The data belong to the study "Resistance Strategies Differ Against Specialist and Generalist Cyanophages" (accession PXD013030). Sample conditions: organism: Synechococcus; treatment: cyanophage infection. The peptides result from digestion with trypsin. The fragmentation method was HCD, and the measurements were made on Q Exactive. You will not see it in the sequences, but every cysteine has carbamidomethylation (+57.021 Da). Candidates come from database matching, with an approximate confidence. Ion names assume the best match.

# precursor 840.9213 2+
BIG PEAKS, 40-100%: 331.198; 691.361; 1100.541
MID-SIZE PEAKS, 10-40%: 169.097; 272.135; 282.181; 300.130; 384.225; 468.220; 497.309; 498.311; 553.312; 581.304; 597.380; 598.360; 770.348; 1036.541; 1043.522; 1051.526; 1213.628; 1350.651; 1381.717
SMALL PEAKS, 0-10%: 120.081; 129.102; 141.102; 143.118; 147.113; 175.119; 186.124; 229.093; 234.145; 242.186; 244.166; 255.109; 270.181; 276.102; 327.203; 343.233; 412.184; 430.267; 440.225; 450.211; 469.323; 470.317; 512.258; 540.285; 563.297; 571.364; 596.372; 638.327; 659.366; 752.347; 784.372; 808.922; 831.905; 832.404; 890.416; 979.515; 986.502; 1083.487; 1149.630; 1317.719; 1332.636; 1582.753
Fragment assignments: y1 +K at 147.11 | y2 +S at 234.15 | y3 +P at 331.20 | y4 +V at 430.27 | y6 +PA at 598.36 | y10 at 986.50 | y11 +G at 1043.52 | y12 +G at 1100.54 | y13 +I at 1213.63 | y15 +PA at 1381.72 | y15++ at 691.36 | b4 at 229.09 | b5 +A at 300.13 | b7 +PA at 468.22 | b8 +I at 581.30 | b9 +G at 638.33 | b14 at 1083.49 | b17 +PAV at 1350.65 | y1-H2O at 129.10 | y12-CH4SO at 1036.54 | y13-CH4SO at 1149.63 | y15-CH4SO at 1317.72 | y15-CH4SO++ at 659.37 | b7-H2O at 450.21 | b8-H2O at 563.30 | b17-H2O at 1332.64 | a5 at 272.14 | a7 at 440.23 | a8 at 553.31 | precursor-CH4SO++ at 808.92 | precursor-NH3++ at 832.40 | internal AP-CO at 141.10 | internal AP at 169.10 | internal PAI at 282.18
Best hit: GGGGAPAIGGGSPM(+15.99)PAVPSK
Est. probability: 99%
Alternatives: nothing close
PTMs: oxidation on M14; Molecular formula: C71H117N21O24S; Theoretical neutral mass: 1679.8301 Da; Precursor mass error: -1.2 ppm; Matched intensity: 68%; Precursor neutral mass: 1679.828 Da